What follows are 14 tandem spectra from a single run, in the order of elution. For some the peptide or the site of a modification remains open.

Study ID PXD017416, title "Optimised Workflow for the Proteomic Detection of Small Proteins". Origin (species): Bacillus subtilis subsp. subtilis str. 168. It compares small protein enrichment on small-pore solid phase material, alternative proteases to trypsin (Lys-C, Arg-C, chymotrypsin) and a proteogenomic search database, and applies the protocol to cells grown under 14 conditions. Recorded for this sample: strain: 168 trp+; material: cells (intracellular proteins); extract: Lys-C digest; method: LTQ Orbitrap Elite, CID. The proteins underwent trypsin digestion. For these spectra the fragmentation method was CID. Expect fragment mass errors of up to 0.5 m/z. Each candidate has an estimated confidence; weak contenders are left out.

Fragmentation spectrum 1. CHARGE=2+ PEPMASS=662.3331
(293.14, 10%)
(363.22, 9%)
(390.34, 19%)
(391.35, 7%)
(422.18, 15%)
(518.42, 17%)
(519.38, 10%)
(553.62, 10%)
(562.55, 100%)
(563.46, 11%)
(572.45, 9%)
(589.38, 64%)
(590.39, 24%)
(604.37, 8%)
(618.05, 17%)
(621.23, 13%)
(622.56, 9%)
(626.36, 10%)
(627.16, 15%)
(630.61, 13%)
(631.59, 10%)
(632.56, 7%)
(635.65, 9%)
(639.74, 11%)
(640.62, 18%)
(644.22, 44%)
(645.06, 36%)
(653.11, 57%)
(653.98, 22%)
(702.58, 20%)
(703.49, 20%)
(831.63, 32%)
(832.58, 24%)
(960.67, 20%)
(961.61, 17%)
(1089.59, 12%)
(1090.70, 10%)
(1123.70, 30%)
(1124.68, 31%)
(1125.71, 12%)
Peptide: AQYEEIAQ[+0.9840]RSK [65%] or AQYEEIAQR[+0.9840]SK [10%] or AQYEEIAQRSK at M+1 [10%] or something unlisted [15%]
Peak annotations (best match): 363.22 is b3, 390.34 is y3, 519.38 is y4, 572.45 is y5-H2O, 589.38 is b10 2+, 590.39 is y5, 604.37 is b5-NH3, 618.05 is y10-H2O 2+, 621.23 is b5, 627.16 is y10 2+, 653.11 is precursor-H2O 2+, 703.49 is y6, 832.58 is y7, 961.61 is y8, 1124.68 is y9, 1125.71 is y9 iso1

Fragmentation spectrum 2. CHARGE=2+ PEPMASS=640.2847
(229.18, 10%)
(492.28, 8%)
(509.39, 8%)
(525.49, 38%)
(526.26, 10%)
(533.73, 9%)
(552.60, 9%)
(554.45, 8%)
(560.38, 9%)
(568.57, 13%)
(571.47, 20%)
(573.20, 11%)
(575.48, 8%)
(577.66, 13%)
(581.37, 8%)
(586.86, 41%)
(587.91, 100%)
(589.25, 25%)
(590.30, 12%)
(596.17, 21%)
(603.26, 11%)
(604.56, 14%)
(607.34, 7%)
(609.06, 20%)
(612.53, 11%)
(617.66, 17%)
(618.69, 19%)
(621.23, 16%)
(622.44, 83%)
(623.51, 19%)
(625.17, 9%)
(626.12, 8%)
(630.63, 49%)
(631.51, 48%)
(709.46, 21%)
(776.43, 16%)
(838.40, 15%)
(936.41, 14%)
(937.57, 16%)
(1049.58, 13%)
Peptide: DLNVESTGDTSAA [65%] or something unlisted [35%]
Peak annotations: 229.18 is b2, 554.45 is b5-NH3, 571.47 is b5, 622.44 is y7, 623.51 is y7 iso1, 709.46 is y8, 838.40 is y9, 937.57 is y10

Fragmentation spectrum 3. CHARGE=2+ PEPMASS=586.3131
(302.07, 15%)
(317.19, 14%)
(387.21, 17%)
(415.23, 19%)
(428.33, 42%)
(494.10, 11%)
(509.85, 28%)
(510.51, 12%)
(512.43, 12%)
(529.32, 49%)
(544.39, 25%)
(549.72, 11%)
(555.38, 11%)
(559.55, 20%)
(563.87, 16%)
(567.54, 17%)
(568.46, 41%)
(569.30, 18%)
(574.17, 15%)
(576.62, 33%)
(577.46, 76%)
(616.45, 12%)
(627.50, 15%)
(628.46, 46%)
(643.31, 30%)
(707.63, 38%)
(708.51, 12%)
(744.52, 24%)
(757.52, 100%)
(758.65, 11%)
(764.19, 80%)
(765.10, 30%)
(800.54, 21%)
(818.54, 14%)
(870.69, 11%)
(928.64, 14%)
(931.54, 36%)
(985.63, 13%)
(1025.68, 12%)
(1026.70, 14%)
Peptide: GEN[+0.9840]IEVTPALK [99%]
Peak annotations: 302.07 is b3, 387.21 is a4, 415.23 is b4, 428.33 is y4, 529.32 is y5, 544.39 is b5, 577.46 is precursor-H2O 2+, 628.46 is y6, 643.31 is b6, 744.52 is b7, 757.52 is y7, 758.65 is y7 iso1, 870.69 is y8, 985.63 is y9, 1025.68 is b10

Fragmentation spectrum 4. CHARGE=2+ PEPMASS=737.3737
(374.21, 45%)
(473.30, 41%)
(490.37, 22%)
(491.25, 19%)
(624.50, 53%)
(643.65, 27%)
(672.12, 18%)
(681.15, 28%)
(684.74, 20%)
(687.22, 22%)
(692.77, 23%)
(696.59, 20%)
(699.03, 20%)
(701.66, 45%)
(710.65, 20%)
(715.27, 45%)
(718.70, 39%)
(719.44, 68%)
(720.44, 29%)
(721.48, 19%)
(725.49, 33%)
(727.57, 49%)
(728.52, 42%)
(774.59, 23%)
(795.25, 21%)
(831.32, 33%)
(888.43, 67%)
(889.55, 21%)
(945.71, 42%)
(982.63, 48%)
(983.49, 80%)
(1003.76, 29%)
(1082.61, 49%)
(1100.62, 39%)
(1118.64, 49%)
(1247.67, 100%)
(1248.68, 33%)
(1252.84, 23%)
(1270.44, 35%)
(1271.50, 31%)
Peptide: IIEDDGGSN[+0.9840]VVGLGK [95%]
Peak annotations: 374.21 is y4, 473.30 is y5, 624.50 is y13 2+, 681.15 is y14 2+, 687.22 is y7, 774.59 is y8, 831.32 is y9, 888.43 is y10, 889.55 is y10 iso1, 983.49 is b10-H2O, 1003.76 is y11, 1100.62 is b11, 1118.64 is y12, 1247.67 is y13, 1248.68 is y13 iso1, 1270.44 is b13, 1271.50 is b13 iso1

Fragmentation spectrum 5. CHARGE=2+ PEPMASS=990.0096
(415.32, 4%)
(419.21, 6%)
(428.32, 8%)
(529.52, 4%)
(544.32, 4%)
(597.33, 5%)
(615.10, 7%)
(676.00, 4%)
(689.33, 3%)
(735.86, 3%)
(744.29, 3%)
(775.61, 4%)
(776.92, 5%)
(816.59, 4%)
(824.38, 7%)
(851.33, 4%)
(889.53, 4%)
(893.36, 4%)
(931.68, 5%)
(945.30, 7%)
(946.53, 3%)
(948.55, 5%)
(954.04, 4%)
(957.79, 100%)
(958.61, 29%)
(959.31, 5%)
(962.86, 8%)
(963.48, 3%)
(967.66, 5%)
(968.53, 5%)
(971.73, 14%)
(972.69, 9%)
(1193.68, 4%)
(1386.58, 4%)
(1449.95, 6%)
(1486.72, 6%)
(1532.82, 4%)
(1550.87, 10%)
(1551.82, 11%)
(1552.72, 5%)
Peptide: M[+15.9949]NYNIRGENIEVTPALK at M+1 [55%] or something unlisted [45%]
Peak annotations: 428.32 is y4, 529.52 is y5, 967.66 is y9-NH3, 1193.68 is a10, 1449.95 is b12, 1532.82 is b13-H2O, 1550.87 is b13, 1551.82 is b13 iso1

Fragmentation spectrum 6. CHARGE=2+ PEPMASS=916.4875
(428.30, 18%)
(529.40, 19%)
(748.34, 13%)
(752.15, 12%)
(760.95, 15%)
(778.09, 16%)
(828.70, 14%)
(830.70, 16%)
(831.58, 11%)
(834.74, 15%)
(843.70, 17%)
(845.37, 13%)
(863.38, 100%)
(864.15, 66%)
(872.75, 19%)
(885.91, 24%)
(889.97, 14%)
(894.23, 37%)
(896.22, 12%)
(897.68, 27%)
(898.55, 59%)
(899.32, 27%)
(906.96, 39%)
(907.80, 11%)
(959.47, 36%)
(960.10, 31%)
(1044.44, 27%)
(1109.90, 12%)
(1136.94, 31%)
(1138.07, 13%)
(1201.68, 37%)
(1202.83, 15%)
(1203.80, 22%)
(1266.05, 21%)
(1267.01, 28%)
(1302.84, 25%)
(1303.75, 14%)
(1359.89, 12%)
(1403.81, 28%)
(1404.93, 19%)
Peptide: NYNIRGENIEVTPALK at M+1 [20%] or NYN[+0.9840]IRGENIEVTPALK [10%] or something unlisted [70%]
Peak annotations (best match): 428.30 is y4, 529.40 is y5, 906.96 is precursor-H2O 2+, 1203.80 is b10, 1302.84 is b11, 1303.75 is b11 iso1, 1403.81 is b12, 1404.93 is b12 iso1

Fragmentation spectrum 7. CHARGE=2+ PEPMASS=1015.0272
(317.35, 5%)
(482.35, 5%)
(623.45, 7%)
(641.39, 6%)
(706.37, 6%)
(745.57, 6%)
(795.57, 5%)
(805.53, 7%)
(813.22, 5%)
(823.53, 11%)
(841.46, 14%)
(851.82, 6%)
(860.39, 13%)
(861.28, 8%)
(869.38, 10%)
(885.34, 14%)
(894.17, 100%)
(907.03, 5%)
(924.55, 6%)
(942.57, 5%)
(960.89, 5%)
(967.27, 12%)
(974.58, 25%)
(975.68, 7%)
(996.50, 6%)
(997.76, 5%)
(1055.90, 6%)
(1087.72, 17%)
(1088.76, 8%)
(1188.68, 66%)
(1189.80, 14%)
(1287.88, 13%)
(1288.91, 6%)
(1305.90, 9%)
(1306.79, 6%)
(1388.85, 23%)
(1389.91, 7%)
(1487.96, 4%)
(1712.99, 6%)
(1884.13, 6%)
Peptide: EIPSDVTVTLNDNNTVAVK [99%]
Peak annotations: 317.35 is y3, 623.45 is b6-H2O, 641.39 is b6, 745.57 is y7, 823.53 is b8-H2O, 841.46 is b8, 860.39 is y8, 861.28 is y8 iso1, 885.34 is y17-H2O 2+, 894.17 is y17 2+, 924.55 is b9-H2O, 942.57 is b9, 974.58 is y9, 975.68 is y9 iso1, 1087.72 is y10, 1088.76 is y10 iso1, 1188.68 is y11, 1189.80 is y11 iso1, 1287.88 is y12, 1288.91 is y12 iso1, 1388.85 is y13, 1389.91 is y13 iso1, 1487.96 is y14, 1712.99 is b16

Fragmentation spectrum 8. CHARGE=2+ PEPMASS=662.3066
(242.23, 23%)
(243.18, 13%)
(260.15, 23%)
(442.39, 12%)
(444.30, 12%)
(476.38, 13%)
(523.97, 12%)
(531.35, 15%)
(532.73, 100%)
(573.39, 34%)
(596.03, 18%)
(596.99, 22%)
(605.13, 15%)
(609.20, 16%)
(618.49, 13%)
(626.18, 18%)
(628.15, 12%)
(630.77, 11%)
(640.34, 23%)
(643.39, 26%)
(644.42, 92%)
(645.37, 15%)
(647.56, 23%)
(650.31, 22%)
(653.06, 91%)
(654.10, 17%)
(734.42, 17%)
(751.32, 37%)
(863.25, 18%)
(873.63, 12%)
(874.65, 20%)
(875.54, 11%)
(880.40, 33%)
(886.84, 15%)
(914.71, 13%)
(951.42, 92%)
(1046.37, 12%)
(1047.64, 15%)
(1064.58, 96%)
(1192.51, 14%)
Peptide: TAENDGYEAIQL [99%]
Peak annotations: 242.23 is y2-H2O, 260.15 is y2, 444.30 is y4, 531.35 is b5, 573.39 is y5, 653.06 is precursor-H2O 2+, 751.32 is b7, 863.25 is b8-NH3, 880.40 is b8, 951.42 is b9, 1064.58 is b10, 1192.51 is b11

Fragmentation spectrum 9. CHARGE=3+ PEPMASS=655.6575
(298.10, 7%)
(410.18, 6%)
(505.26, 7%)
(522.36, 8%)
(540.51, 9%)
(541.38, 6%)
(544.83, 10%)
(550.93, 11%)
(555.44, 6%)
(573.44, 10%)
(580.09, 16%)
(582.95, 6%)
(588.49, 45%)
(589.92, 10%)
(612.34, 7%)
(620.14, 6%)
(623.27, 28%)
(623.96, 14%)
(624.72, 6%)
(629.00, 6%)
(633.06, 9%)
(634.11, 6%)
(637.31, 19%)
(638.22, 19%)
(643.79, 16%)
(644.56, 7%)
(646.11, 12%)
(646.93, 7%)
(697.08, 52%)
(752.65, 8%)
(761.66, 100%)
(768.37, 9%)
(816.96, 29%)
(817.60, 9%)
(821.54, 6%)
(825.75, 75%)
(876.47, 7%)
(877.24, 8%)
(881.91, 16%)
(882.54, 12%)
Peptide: DSLQEFSN[+0.9840]ANRLDLVDK [65%] or DSLQEFSNAN[+0.9840]RLDLVDK [20%] or something unlisted [15%]
Peak annotations (best match): 298.10 is b3-H2O, 522.36 is y9 2+, 550.93 is y14 3+, 573.44 is b5, 580.09 is y10 2+, 588.49 is y15 3+, 623.27 is y11 2+ or b11-H2O 2+, 697.08 is y12 2+, 761.66 is y13 2+, 825.75 is y14 2+, 881.91 is y15 2+

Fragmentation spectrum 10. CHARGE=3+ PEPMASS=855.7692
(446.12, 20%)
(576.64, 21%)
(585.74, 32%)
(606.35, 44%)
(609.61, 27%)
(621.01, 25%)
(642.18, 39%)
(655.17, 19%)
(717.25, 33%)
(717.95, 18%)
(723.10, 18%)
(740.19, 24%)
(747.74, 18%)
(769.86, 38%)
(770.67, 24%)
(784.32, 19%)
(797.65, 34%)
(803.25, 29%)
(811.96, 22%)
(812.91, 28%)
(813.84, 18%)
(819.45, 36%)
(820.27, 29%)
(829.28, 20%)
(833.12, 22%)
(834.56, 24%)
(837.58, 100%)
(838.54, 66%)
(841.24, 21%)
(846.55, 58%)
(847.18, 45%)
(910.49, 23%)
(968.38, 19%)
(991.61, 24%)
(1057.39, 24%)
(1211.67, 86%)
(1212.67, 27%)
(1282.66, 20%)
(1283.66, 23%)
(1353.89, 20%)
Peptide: ELASRNITVN[+0.9840]AIAPGFISTDMTDK [50%] or ELASRN[+0.9840]ITVNAIAPGFISTDMTDK [15%] or ELASR[+0.9840]NITVNAIAPGFISTDMTDK [10%] or something unlisted [25%]
Peak annotations (best match): 585.74 is b11 2+, 606.35 is y11 2+, 642.18 is y12 2+, 784.32 is b7, 797.65 is y7, 812.91 is y23 3+, 819.45 is b16-H2O 2+, 841.24 is y16 2+, 910.49 is y8, 1057.39 is y9, 1211.67 is y11, 1212.67 is y11 iso1, 1282.66 is y12, 1283.66 is b12

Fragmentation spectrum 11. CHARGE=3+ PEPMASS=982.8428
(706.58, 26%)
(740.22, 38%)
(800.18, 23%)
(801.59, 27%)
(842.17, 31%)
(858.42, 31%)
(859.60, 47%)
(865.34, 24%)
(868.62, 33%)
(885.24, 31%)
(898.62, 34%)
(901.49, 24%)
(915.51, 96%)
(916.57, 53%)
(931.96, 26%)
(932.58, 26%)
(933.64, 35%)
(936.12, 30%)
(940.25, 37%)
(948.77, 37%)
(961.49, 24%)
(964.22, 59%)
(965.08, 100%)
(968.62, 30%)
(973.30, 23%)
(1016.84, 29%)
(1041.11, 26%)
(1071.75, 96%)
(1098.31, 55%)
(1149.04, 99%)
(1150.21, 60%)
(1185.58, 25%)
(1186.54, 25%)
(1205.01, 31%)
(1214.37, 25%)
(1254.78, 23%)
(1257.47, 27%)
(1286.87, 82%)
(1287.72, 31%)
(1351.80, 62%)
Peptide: MLEFETNIDGLASIKVIGVGGGGNNAVNR at M+1 [55%] or MLEFETN[+0.9840]IDGLASIKVIGVGGGGNNAVNR [25%] or something unlisted [20%]
Peak annotations (best match): 706.58 is y15 2+, 801.59 is y8, 842.17 is y18 2+, 858.42 is y9, 865.34 is b7, 898.62 is y19 2+, 901.49 is y27 3+, 915.51 is y10, 916.57 is y10 iso1, 961.49 is b8-NH3, 1041.11 is y22 2+, 1071.75 is y12, 1098.31 is y23 2+, 1149.04 is y24 2+, 1286.87 is y26 2+

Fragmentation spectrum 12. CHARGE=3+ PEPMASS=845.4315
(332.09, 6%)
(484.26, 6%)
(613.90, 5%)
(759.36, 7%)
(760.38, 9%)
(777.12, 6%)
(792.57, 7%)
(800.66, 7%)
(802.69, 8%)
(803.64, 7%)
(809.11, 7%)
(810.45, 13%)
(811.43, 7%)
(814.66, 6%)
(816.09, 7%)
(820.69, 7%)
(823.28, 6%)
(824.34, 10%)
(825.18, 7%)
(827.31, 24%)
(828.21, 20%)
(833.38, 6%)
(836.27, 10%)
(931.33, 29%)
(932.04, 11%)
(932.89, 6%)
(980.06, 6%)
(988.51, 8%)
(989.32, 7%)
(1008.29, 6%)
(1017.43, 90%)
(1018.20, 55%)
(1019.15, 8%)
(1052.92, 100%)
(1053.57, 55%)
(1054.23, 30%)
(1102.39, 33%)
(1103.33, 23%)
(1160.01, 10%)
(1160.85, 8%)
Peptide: TNDVAGDGTTTATVLAQ[+0.9840]AMIREGLK [45%] or TN[+0.9840]DVAGDGTTTATVLAQAMIREGLK [25%] or something unlisted [30%]
Peak annotations (best match): 484.26 is b5-NH3, 931.33 is y18 2+, 980.06 is y19-H2O 2+, 1017.43 is y20 2+, 1052.92 is y21 2+, 1102.39 is y22 2+, 1160.01 is y23 2+

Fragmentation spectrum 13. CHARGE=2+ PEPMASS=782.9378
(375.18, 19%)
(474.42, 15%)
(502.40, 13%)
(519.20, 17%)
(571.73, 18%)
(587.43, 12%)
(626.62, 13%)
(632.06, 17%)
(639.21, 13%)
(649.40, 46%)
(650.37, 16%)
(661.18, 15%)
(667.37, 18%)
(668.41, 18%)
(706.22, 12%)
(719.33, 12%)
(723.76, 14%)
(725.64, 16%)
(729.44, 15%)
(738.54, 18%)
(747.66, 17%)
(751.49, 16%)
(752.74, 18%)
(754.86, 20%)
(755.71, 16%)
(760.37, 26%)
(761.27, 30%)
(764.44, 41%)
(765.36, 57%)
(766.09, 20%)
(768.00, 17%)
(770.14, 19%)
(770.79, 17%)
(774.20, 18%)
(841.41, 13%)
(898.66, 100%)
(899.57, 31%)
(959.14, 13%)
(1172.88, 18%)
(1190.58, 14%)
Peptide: YGVM[+15.9949]SIPTLLVLKD [60%] or something unlisted [40%]
Peak annotations: 375.18 is y3, 474.42 is y4, 587.43 is y5, 649.40 is b6-H2O, 650.37 is b6-H2O iso1, 667.37 is b6, 764.44 is b7, 774.20 is precursor-H2O 2+, 898.66 is y8, 899.57 is y8 iso1, 1190.58 is b11

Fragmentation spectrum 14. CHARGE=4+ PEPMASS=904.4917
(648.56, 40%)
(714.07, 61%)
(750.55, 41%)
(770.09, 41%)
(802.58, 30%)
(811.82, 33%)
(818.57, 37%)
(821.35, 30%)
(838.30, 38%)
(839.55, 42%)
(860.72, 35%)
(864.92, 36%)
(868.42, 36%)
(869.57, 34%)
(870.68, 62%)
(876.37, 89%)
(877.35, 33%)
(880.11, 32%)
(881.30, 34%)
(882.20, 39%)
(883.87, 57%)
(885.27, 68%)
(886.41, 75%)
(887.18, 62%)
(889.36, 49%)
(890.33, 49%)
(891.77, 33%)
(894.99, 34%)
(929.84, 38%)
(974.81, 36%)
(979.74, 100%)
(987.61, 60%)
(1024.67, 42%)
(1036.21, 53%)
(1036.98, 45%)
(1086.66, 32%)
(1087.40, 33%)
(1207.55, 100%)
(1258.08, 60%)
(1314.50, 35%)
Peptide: KAM[+15.9949]LEDIAVLTGGEVITEDLGLDLKSTQIAQLGR at M+1 [75%] or something unlisted [25%]
Peak annotations: 886.41 is y8, 979.74 is y18 2+, 987.61 is b9, 1036.21 is y19 2+, 1086.66 is b21 2+, 1207.55 is y23 2+, 1258.08 is y24 2+, 1314.50 is y25 2+